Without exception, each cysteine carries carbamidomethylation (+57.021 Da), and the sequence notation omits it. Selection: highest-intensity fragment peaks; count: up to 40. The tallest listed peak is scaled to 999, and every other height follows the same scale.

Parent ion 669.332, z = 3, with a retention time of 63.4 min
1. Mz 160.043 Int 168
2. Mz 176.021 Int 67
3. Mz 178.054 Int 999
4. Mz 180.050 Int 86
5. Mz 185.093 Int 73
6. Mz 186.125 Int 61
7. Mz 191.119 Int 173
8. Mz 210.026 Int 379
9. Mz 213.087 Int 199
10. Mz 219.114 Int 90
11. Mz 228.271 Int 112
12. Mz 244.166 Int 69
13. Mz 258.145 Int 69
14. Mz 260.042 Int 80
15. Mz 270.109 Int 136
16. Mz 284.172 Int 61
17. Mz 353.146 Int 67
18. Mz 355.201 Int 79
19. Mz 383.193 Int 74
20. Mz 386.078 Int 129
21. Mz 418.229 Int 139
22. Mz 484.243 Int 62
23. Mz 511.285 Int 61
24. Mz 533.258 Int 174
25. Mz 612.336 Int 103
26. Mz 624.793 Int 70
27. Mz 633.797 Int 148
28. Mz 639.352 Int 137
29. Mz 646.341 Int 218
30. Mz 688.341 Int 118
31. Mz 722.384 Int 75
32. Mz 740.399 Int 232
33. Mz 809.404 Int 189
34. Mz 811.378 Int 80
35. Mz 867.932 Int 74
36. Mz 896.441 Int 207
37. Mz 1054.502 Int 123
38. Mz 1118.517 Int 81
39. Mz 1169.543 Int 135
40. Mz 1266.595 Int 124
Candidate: GAKPDGLTPDGTSYLDAAEK 90%
PTMs: none; Intensity explained: 40%; Backbone bonds with an ion: 9 of 19; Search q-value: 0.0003; Precursor neutral mass: 2004.974 Da; Order taken from the database: G1-L7, G11-T12, A17-K20
Interpreted peaks:
740.399 b8
646.341 y6
896.441 y8
809.404 y7
533.258 y5
633.797 y12^2
418.229 y4
639.352 b7
270.109 int. PDG
1169.543 y11
1266.595 y12
1054.502 y10
722.384 b8-H2O
383.193 int. PDGL
624.793 y12-H2O^2
258.145 y2-H2O
484.243 int. PDGLT

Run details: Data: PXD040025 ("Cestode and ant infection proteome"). Sampled organism(s): Temnothorax nylanderi. The digesting enzyme was trypsin. Spectra were recorded on Q Exactive HF using HCD fragmentation.